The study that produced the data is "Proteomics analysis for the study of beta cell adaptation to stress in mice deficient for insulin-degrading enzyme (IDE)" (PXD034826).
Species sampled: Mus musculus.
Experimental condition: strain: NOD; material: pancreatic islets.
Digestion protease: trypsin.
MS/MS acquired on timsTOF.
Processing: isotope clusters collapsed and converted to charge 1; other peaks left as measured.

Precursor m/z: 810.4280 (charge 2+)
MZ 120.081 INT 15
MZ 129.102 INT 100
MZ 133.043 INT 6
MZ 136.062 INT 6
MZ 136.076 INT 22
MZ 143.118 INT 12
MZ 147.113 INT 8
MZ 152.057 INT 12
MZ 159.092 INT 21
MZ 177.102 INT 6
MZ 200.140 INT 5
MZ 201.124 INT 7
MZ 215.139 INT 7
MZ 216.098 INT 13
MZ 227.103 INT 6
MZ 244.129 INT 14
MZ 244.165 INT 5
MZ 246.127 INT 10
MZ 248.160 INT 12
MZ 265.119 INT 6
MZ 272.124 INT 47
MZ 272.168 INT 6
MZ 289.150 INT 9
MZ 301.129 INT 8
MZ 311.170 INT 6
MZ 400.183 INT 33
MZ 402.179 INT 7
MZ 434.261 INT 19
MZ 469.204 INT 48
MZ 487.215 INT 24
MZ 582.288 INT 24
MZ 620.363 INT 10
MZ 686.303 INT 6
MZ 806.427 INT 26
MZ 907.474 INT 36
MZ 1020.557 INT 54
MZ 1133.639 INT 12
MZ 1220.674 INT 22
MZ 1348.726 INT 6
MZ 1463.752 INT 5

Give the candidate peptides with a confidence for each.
{"[Carbamidomethyl]-VDQSILTGESVSVTK": 0.85}

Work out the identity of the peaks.
a1 129.102; y1 147.113; int. SI 201.124; int. LT 215.139; int. QS 216.098; a2 244.129; y2 248.160; b2 272.124; b3 400.183; y4 434.261; b4-H2O 469.204; b4 487.215; b5-H2O 582.288; y6 620.363; y8 806.427; y9 907.474; y10 1020.557; y11 1133.639; y12 1220.674; y13 1348.726; y14 1463.752

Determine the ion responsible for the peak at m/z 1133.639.
m/z 1133.639 is labelled y11, which refers to the last 11 residues (ILTGESVSVTK), charge 1+.